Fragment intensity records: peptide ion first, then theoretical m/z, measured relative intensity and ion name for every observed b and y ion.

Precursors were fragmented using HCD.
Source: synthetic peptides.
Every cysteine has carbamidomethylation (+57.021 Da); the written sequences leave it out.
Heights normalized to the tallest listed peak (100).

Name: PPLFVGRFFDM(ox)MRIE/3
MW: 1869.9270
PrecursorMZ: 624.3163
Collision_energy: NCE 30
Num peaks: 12
148.0604 6 y1
195.1128 6 b2
308.1969 6 b3
455.2653 3 b4
588.8137 18 b10(2+)
659.3076 15 y10(2+)
695.3215 15 y5
708.8417 24 y11(2+)
782.3760 74 y12(2+)
810.3484 3 y6
838.9180 47 y13(2+)
887.4444 100 y14(2+)

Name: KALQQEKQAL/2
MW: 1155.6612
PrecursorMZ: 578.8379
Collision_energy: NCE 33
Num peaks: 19
132.1019 32 y1
200.1394 21 b2
203.1390 30 y2
313.2234 23 b3
331.1976 11 y3
413.7427 13 b7(2+)
441.2820 9 b4
459.2926 26 y4
477.7720 45 b8(2+)
513.2905 42 b9(2+)
569.3406 13 b5
588.3351 9 y5
698.3832 57 b6
716.3937 21 y6
826.4781 100 b7
844.4523 11 y7
954.5367 8 b8
957.5364 11 y8
1028.5735 13 y9

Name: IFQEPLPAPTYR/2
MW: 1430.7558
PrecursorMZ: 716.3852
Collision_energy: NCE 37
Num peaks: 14
175.1190 6 y1
261.1598 11 b2
338.1823 2 y2
352.6899 4 y6(2+)
389.2183 10 b3
518.2609 3 b4
536.2827 13 y4
607.3198 3 y5
704.3726 45 y6
817.4567 5 y7
914.5094 100 y8
1043.5520 16 y9
1171.6106 7 y10
1318.6790 2 y11